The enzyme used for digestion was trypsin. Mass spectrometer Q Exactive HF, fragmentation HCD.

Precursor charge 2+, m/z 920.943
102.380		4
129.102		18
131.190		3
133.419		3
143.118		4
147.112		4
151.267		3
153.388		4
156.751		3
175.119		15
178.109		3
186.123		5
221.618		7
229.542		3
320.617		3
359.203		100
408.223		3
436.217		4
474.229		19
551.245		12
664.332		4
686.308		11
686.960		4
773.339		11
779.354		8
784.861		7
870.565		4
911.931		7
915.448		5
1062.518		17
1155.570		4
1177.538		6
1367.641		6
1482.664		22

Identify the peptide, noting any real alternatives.
SGKYDLDFK(+14.02)SPDDPSR (fairly confident, 90%)

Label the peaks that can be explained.
y1 at 175.119; int GK at 186.123; y3 at 359.203; a4 at 408.223; b4 at 436.217; y4 at 474.229; b5 at 551.245; b6 at 664.332; y6 at 686.308; y7 at 773.339; b7 at 779.354; y13++ at 784.861; precursor-H2O++ at 911.931; y8 at 915.448; y9 at 1062.518; b10 at 1155.570; y10 at 1177.538; b12 at 1367.641; b13 at 1482.664

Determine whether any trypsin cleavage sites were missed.
1 altogether: after K3.

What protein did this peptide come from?
Alpha-enolase (ENO1, P06733), residues 254 to 269.